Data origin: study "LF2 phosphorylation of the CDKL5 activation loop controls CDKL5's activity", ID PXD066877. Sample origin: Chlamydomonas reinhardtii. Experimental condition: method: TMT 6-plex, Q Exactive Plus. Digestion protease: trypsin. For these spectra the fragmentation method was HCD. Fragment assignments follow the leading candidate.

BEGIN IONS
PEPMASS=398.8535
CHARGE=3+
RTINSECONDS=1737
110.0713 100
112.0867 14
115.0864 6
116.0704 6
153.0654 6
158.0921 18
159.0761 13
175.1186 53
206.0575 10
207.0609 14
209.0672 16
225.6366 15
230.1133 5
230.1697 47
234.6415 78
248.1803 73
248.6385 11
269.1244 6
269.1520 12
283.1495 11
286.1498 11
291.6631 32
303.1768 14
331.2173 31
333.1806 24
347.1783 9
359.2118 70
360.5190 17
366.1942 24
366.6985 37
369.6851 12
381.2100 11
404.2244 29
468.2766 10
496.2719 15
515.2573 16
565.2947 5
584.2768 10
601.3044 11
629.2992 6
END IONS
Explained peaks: 175.1186 y1 +R, 303.1768 y2 +Q, 404.2244 y3 +T, 359.2118 b1 +[TMT6plex]-E, 496.2719 b2 +H, 248.6385 b2 2+, 158.0921 y1-NH3, 286.1498 y2-NH3, 515.2573 y4-NH3, 601.3044 y5-H3PO4, 369.6851 y6-H3PO4 2+, 565.2947 b3-H3PO4, 283.1495 b3-H3PO4 2+, 347.1783 b4-H3PO4 2+, 331.2173 a1, 468.2766 a2, 366.1942 precursor-H3PO4 3+, 230.1133 QT internal, 110.0713 immonium H, 112.0867 immonium R-NH3, 230.1697 tag ion
Best match: [TMT6plex]-EHS[Phospho]QTQR
Match probability: 99%
Monoisotopic mass: 1193.5393 Da
Bonds covered: 5 of 6
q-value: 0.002
Source protein: Ion transport domain-containing protein (CHLRE_06g278226v5, A0A2K3DP89)
Position in protein: 483-489
Taxon: Chlamydomonas reinhardtii
Measured neutral mass: 1193.539 Da
Residues the ladder does not order: S3-Q4